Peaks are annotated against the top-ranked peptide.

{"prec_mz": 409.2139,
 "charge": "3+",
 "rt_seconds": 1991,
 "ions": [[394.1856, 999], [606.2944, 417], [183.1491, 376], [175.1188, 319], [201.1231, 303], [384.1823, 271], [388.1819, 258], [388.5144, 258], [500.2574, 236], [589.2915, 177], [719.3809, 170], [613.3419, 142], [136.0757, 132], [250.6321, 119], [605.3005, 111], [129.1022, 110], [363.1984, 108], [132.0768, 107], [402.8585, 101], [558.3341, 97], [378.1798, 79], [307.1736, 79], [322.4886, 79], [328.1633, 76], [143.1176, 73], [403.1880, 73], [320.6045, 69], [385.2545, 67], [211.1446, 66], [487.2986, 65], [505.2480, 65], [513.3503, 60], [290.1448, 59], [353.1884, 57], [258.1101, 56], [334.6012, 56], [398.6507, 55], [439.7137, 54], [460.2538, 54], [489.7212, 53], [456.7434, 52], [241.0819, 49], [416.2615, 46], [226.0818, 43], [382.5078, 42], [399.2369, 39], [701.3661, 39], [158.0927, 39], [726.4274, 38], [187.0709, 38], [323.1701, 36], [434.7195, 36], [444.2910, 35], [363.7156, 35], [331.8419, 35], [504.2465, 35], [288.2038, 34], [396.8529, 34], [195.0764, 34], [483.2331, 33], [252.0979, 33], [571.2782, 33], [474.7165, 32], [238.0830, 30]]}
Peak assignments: 158.0927 y1-NH3 | 175.1188 y1 | 226.0818 b2-NH3 | 250.6321 y4²⁺ | 307.1736 y5²⁺ | 363.1984 y3 | 363.7156 y6²⁺ | 399.2369 y7²⁺ | 456.7434 y8²⁺ | 483.2331 y4-NH3 | 500.2574 y4 | 613.3419 y5 | 726.4274 y6
First choice: NQADALIHSTR
Assignment confidence: 0.99
PTMs: none
Elemental formula: C50H84N18O18
Precursor error: -1.0 ppm
Intensity explained: 18%
Bond coverage: 7 of 10
From protein: Chaperone protein DnaK (dnaK, O33522)
Location: 538-548
Species: Cupriavidus metallidurans
Stretches of unproven order: N1-A3, S9-T10

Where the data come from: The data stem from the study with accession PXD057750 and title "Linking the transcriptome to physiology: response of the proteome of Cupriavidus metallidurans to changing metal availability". This sample is of Cupriavidus metallidurans CH34 origin. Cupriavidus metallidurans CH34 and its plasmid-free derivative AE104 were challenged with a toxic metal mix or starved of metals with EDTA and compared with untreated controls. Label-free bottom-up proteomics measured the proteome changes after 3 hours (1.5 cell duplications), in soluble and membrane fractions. Experimental condition: medium: Tris-buffered mineral salt medium with sodium gluconate. enzyme=trypsin. The fragmentation method was HCD, and the measurements were made on Orbitrap Exploris 480.